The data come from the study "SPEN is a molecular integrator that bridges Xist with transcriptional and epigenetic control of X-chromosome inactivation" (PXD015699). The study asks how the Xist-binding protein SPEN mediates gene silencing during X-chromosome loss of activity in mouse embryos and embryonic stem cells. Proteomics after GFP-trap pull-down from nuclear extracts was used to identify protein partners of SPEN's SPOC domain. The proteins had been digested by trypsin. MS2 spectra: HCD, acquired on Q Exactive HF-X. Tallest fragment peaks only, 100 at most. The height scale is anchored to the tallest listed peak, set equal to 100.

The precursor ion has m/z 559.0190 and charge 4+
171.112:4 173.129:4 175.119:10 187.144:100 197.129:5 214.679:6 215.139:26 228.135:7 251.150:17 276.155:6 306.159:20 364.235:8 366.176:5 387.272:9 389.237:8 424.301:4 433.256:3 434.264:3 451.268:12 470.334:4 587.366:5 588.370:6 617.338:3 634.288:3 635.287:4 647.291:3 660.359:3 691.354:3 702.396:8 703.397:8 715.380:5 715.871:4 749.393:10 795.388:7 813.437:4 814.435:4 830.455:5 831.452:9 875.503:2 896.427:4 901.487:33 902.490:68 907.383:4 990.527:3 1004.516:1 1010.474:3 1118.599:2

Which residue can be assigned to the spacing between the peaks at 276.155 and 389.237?
Subtraction gives 113.082, which matches the residue mass of leucine or isoleucine (L/I) (113.084).

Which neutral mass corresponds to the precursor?
With 1.00728 as the proton mass, (m/z − 1.00728) × 4 = 2232.047 Da.

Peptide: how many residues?
It has 19 residues.

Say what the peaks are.
y2 +EK = 276.155; y3 +L = 389.237; y6 +NEY = 795.388; y7 +T = 896.427; y8 +N = 1010.474; b2 +LH = 251.150; b3 +I = 364.235; b4 +S = 451.268; b7 +PSN = 749.393; b4-H2O = 433.256; b6-H2O = 617.338

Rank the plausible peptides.
1. LHISPSNMTNQNTNEYLEK	high

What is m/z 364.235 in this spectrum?
At m/z 364.235 the ion is b3, which denotes the first 3 residues (LHI), charge 1+.